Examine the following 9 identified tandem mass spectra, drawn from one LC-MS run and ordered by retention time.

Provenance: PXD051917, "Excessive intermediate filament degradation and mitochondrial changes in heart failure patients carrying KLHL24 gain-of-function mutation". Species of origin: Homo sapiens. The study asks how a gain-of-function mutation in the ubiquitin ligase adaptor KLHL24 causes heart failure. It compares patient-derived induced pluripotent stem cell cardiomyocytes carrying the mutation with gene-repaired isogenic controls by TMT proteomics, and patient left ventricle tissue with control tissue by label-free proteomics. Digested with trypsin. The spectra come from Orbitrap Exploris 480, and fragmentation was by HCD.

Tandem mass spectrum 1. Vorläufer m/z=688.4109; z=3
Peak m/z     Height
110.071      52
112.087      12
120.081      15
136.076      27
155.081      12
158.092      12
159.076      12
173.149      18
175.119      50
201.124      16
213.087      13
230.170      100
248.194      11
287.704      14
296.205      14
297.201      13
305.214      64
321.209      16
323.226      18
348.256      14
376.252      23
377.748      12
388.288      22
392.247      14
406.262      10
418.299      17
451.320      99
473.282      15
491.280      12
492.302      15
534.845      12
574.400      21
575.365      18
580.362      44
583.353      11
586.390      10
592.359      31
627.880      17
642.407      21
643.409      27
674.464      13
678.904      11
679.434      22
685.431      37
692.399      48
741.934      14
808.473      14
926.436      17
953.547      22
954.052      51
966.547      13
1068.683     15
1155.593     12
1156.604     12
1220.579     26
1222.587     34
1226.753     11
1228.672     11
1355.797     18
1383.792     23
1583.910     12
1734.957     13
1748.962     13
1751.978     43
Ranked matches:
* [TMTpro]-LRQPPSISAEVEK[TMTpro] as its M+1 isotope (99%)
Peaks accounted for: 112.087 (immonium R-17) | 287.704 (b2(2+)) | 305.214 (intact tag) | 418.299 (b1) | 451.320 (y1) | 492.302 (b6(2+)) | 574.400 (b2) | 580.362 (y2) | 583.353 (b8-18(2+)) | 592.359 (b8(2+)) | 627.880 (b9(2+)) | 674.464 (a3) | 679.434 (y3) | 685.431 (b3-17) | 692.399 (b10(2+)) | 741.934 (b11(2+)) | 808.473 (y4) | 966.547 (y6) | 1355.797 (a10) | 1383.792 (b10)

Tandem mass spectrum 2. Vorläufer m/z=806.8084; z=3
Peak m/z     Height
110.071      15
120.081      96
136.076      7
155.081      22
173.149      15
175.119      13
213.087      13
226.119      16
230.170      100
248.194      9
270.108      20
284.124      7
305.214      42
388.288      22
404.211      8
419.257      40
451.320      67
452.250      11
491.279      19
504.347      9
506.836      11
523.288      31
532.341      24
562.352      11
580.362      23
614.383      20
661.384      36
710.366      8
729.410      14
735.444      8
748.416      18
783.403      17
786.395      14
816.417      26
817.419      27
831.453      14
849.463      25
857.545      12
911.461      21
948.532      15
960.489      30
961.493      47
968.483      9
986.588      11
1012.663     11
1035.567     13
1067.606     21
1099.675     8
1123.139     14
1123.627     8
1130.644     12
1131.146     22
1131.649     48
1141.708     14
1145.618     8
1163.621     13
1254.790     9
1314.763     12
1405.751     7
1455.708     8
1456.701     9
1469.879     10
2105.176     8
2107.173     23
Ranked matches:
* [TMTpro]-NLESTVSQIEK[TMTpro]EK[TMTpro] as its M+1 isotope (99%)
Peaks accounted for: 305.214 (intact tag) | 419.257 (b1) | 451.320 (y1) | 504.347 (a2) | 506.836 (y3(2+)) | 532.341 (b2) | 562.352 (y2-18) | 580.362 (y2) | 661.384 (b3) | 735.444 (y7(2+)) | 748.416 (b4) | 831.453 (b5-18) | 849.463 (b5) | 948.532 (b6) | 1012.663 (y3) | 1035.567 (b7) | 1141.708 (y4) | 1145.618 (b8-18) | 1163.621 (b8) | 1254.790 (y5) | 1405.751 (b10) | 1469.879 (y7)

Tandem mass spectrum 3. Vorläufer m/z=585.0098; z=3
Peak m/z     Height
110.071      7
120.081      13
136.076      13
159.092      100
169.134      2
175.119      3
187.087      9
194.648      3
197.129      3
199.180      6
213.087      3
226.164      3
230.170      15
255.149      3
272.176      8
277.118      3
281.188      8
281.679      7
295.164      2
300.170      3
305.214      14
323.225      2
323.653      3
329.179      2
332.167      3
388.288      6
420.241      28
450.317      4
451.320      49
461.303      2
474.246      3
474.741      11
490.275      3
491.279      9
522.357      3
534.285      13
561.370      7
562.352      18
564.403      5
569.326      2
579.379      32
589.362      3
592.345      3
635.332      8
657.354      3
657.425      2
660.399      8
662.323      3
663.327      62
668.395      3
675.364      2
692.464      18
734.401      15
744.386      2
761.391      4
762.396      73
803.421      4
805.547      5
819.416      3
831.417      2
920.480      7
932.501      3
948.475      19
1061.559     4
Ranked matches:
* [TMTpro]-N[Deamidated]NEVWLIQK[TMTpro] (98%)
Precursor mass error: +0.5 ppm
Peaks accounted for: 159.092 (immonium W) | 226.164 (y1(2+)) | 272.176 (internal-WL-28) | 281.679 (y2-17(2+)) | 300.170 (internal-WL) | 305.214 (intact tag) | 420.241 (b1) | 451.320 (y1) | 534.285 (b2) | 561.370 (y2-18) | 562.352 (y2-17) | 579.379 (y2) | 635.332 (a3) | 663.327 (b3) | 692.464 (y3) | 734.401 (a4) | 744.386 (b4-18) | 762.396 (b4) | 805.547 (y4) | 920.480 (a5) | 948.475 (b5) | 1061.559 (b6)

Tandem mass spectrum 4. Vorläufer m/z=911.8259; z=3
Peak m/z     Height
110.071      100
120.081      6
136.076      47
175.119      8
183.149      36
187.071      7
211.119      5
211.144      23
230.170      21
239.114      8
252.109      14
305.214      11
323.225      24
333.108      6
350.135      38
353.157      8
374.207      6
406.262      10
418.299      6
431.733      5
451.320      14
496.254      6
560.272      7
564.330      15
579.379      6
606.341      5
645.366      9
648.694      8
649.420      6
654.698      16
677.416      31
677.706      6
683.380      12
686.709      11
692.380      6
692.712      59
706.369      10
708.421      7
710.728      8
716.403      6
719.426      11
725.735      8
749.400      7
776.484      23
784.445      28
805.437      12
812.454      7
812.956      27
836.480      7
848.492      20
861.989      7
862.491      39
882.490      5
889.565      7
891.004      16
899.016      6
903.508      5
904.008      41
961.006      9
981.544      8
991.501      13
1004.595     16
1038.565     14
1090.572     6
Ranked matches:
* [TMTpro]-AENSVGEVSASTFLTVQEQK[TMTpro] as its M+1 isotope (90%)
Peaks accounted for: 120.081 (immonium F) | 305.214 (intact tag) | 451.320 (y1) | 579.379 (y2) | 706.369 (b4) | 708.421 (y3) | 805.437 (b5) | 836.480 (y4) | 991.501 (b7) | 1090.572 (b8)

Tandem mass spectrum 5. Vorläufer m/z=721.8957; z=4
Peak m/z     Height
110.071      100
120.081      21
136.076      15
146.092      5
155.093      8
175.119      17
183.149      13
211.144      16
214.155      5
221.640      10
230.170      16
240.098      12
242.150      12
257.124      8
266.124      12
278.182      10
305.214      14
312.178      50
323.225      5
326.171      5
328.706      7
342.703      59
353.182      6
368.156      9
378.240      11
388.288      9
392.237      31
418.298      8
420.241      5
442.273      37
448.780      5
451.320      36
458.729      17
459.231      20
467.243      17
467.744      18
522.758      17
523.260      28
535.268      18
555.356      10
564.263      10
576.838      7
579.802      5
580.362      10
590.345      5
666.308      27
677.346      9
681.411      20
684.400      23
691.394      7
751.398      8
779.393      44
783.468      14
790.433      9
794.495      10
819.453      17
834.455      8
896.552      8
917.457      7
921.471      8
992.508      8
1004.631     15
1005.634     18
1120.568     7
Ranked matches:
* [TMTpro]-HLEVLQQQLLQEQAMLLHDHR as its M+1 isotope (99%)
Peaks accounted for: 110.071 (immonium H) | 175.119 (y1) | 214.155 (internal-LQ-28) | 221.640 (b1(2+)) | 242.150 (internal-LQ) | 257.124 (internal-QQ) | 278.182 (b2(2+)) | 305.214 (intact tag) | 312.178 (y2) | 342.703 (b3(2+)) | 392.237 (b4(2+)) | 442.273 (b1) | 448.780 (b5(2+)) | 555.356 (b2) | 564.263 (y4) | 576.838 (b7(2+)) | 677.346 (y5) | 684.400 (b3) | 783.468 (b4) | 790.433 (y6) | 896.552 (b5) | 921.471 (y7) | 992.508 (y8) | 1120.568 (y9)

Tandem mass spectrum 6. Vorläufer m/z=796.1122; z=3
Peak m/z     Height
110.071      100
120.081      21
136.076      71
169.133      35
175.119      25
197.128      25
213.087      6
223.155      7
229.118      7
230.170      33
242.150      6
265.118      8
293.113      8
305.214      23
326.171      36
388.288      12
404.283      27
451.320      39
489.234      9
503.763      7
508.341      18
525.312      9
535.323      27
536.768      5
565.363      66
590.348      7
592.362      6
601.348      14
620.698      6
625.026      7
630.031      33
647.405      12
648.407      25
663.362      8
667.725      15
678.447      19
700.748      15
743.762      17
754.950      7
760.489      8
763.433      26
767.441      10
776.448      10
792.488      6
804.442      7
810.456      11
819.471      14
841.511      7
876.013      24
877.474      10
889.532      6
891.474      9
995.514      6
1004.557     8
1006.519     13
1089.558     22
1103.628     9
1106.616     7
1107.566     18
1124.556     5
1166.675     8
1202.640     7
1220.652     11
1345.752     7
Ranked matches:
* [TMTpro]-VMIDNETLPVEYLGGK[TMTpro] (99%)
Precursor mass error: +1.5 ppm
Peaks accounted for: 136.076 (immonium Y) | 305.214 (intact tag) | 326.171 (internal-PVE) | 404.283 (b1) | 451.320 (y1) | 489.234 (internal-PVEY) | 508.341 (y2) | 535.323 (b2) | 565.363 (y3) | 648.407 (b3) | 678.447 (y4) | 763.433 (b4) | 841.511 (y5) | 877.474 (b5) | 1006.519 (b6) | 1089.558 (b7-18) | 1107.566 (b7) | 1166.675 (y8) | 1202.640 (b8-18) | 1220.652 (b8)

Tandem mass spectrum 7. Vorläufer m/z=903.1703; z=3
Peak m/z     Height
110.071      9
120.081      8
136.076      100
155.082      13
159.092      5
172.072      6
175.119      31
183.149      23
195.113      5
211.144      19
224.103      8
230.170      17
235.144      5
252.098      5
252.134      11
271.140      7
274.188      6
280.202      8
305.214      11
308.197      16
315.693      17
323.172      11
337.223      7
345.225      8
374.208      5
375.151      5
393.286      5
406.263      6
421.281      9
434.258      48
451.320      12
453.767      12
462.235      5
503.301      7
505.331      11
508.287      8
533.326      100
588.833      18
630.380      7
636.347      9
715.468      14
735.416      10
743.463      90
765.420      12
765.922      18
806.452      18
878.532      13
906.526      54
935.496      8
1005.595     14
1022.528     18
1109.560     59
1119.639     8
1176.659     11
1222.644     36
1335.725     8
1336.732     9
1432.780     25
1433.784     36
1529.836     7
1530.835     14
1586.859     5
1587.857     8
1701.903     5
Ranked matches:
* [TMTpro]-EVPLYVNGPPIISSEAVQYAVR as its M+2 isotope (99%)
Peaks accounted for: 136.076 (immonium Y) | 155.082 (internal-GP) | 172.072 (internal-NG) | 175.119 (y1) | 183.149 (internal-PL-28) | 195.113 (internal-PP) | 211.144 (internal-PL) | 252.134 (internal-GPP) | 271.140 (internal-VNG) | 274.188 (y2) | 305.214 (intact tag) | 308.197 (internal-PPI) | 345.225 (y3) | 374.208 (internal-PLY) | 375.151 (internal-SSEA) | 406.263 (a1) | 421.281 (internal-PPII) | 434.258 (b1) | 462.235 (internal-AVQY) | 505.331 (a2) | 508.287 (y4) | 533.326 (b2) | 630.380 (b3) | 636.347 (y5) | 715.468 (a4) | 735.416 (y6) | 743.463 (b4) | 765.420 (y14(2+)) | 765.922 (y14(2+) iso1) | 806.452 (y7) | 878.532 (a5) | 906.526 (b5) | 935.496 (y8) | 1005.595 (b6) | 1022.528 (y9) | 1109.560 (y10) | 1119.639 (b7) | 1176.659 (b8) | 1222.644 (y11) | 1335.725 (y12) | 1336.732 (y12 iso1) | 1432.780 (y13) | 1433.784 (y13 iso1) | 1529.836 (y14) | 1530.835 (y14 iso1) | 1586.859 (y15) | 1587.857 (y15 iso1)

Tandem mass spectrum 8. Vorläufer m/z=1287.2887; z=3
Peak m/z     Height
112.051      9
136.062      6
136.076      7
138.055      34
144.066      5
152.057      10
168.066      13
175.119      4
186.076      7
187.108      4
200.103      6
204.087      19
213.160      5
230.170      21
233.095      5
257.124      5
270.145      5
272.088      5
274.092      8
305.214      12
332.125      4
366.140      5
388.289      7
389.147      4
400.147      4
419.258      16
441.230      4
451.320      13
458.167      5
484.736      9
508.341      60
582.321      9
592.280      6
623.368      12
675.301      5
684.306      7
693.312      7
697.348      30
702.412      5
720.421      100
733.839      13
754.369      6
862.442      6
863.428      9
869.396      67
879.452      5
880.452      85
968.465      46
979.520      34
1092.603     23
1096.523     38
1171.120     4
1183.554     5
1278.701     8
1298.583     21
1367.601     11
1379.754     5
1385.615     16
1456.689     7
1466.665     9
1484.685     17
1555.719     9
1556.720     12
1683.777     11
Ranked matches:
* [TMTpro]-NYDGDVQSDSVAQGYGSLGMMTSVLVC[Carbamidomethyl]PDGK[TMTpro] as its M+1 isotope (99%)
Peaks accounted for: 136.076 (immonium Y) | 187.108 (internal-SV) | 200.103 (internal-AQ) | 213.160 (internal-VL) | 233.095 (internal-MT) | 257.124 (internal-AQG) | 305.214 (intact tag) | 419.258 (b1) | 451.320 (y1) | 508.341 (y2) | 582.321 (b2) | 623.368 (y3) | 697.348 (b3) | 702.412 (y4-18) | 720.421 (y4) | 754.369 (b4) | 862.442 (y5-18) | 863.428 (y5-17) | 869.396 (b5) | 880.452 (y5) | 968.465 (b6) | 979.520 (y6) | 1092.603 (y7) | 1096.523 (b7) | 1183.554 (b8) | 1278.701 (y9) | 1298.583 (b9) | 1367.601 (b10-18) | 1379.754 (y10) | 1385.615 (b10) | 1456.689 (a11) | 1466.665 (b11-18) | 1484.685 (b11) | 1555.719 (b12) | 1556.720 (b12 iso1) | 1683.777 (b13)

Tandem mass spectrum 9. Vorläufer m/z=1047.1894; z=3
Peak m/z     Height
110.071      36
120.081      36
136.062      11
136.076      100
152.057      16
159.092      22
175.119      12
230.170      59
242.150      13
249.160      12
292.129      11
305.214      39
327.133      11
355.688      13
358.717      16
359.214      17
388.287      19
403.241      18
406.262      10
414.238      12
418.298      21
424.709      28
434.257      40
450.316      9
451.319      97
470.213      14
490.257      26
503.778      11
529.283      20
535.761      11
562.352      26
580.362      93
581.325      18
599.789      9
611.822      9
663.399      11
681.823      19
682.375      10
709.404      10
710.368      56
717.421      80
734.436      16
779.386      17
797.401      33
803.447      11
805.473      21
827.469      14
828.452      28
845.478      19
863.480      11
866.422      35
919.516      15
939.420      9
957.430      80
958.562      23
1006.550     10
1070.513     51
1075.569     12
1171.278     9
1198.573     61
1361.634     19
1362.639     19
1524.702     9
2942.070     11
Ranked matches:
* [TMTpro]-EFESC[Carbamidomethyl]IQYYLENNWLQHEK[TMTpro] as its M+1 isotope (99%)
Peaks accounted for: 110.071 (immonium H) | 120.081 (immonium F) | 136.076 (immonium Y) | 159.092 (immonium W) | 242.150 (internal-IQ) | 292.129 (internal-QY) | 305.214 (intact tag) | 327.133 (internal-YY) | 359.214 (y3(2+)) | 406.262 (a1) | 414.238 (y4-18(2+)) | 434.257 (b1) | 451.319 (y1) | 562.352 (y2-18) | 580.362 (y2) | 581.325 (b2) | 682.375 (a3) | 710.368 (b3) | 717.421 (y3) | 779.386 (b4-18) | 797.401 (b4) | 827.469 (y4-18) | 828.452 (y4-17) | 845.478 (y4) | 939.420 (b5-18) | 957.430 (b5) | 958.562 (y5) | 1070.513 (b6) | 1198.573 (b7) | 1361.634 (b8) | 1362.639 (b8 iso1) | 1524.702 (b9)